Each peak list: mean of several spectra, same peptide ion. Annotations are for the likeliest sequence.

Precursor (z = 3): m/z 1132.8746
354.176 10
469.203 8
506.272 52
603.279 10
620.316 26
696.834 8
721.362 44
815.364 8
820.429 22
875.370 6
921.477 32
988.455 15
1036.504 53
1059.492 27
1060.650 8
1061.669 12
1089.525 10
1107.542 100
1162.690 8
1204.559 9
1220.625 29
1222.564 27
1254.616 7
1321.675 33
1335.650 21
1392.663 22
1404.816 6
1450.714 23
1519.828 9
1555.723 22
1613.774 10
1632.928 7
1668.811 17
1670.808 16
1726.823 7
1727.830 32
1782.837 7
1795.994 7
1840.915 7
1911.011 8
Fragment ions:
* 506.272 = y4
* 875.370 = b8
* 988.455 = b9 +L
* 1059.492 = b10 +A
* 1222.564 = b11 +Y
* 1335.650 = b12 +L
* 1392.663 = b13 +G
* 696.834 = b13^2+
* 1555.723 = b14 +Y
* 1668.811 = b15 +L
* 1782.837 = b17 +GG
Call: MLN(+0.98)GSHSFLAYLGYLGGYETIADTVTN(+0.98)PAYR, fairly high
Modified residues: deamidation on N3 and deamidation on N27
Matched intensity: 29%
Protein's organism: Escherichia coli
Order not shown by the fragments: M1-F8, Y18-N27, P28-R31

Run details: This sample is of Escherichia coli origin. These are HCD spectra.